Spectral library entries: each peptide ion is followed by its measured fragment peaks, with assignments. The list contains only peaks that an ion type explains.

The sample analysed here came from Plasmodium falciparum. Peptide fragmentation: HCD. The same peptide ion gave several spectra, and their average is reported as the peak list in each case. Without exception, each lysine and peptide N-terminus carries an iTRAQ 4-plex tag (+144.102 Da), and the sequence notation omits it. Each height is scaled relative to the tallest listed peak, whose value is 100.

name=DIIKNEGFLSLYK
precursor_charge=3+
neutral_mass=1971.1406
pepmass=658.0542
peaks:
136.076 17 (Imm-Y), 145.109 18 (intact tag), 260.136 18 (b(1)), 274.188 5 (y(1)-NH3), 291.215 100 (y(1))
373.220 9 (b(2)), 379.754 9 (b(4)++), 436.776 19 (b(5)++), 454.278 74 (y(2)), 486.304 13 (b(3))
501.298 39 (b(6)++), 529.808 70 (b(7)++), 567.362 30 (y(3)), 603.342 73 (b(8)++), 652.049 16 (prec-H2O+++)
654.395 81 (y(4)), 659.883 16 (b(9)++), 694.396 17 (b(10)-H2O++), 743.927 10 (y(10)++), 750.934 7 (b(11)-H2O++)
767.483 24 (y(5)), 768.476 6 (y(5) isotope), 800.468 9 (y(11)++), 857.015 8 (y(12)++), 971.567 10 (y(7))
Probability: 0.99

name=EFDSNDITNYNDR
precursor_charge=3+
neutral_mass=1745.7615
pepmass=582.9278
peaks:
136.077 61 (Imm-Y), 145.109 46 (intact tag), 158.094 17 (y(1)-NH3), 175.120 100 (y(1)), 184.073 11 (int(SN-H2O))
185.057 9 (int(DS-H2O)), 197.130 3 (int(IT-H2O)), 198.089 7 (int(TN-H2O)), 201.125 16 (int(DI-CO)), 202.084 11 (int(SN))
203.068 3 (int(DS)), 215.141 7 (int(IT)), 216.099 27 (int(TN)), 229.120 3 (int(DI)), 230.079 19 (int(ND))
246.159 27 (a(1)), 250.120 12 (int(NY-CO)), 263.105 4 (int(FD)), 273.121 12 (y(2)-NH3), 274.154 61 (b(1))
278.116 11 (int(NY)), 290.148 12 (y(2)), 299.101 5 (int(DSN-H2O)), 317.112 5 (int(DSN)), 387.165 19 (y(3)-NH3)
404.192 26 (y(3)), 421.224 28 (b(2)), 536.252 96 (b(3)), 550.230 7 (y(4)-NH3), 567.257 40 (y(4))
605.274 18 (b(4)-H2O), 623.285 23 (b(4)), 664.274 16 (y(5)-NH3), 681.301 44 (y(5)), 719.317 8 (b(5)-H2O)
737.329 24 (b(5)), 765.323 11 (y(6)-NH3), 782.349 95 (y(6)), 834.343 5 (b(6)-H2O), 835.332 10 (b(6)-NH3)
852.357 83 (b(6)), 895.434 7 (y(7))
Probability: 0.99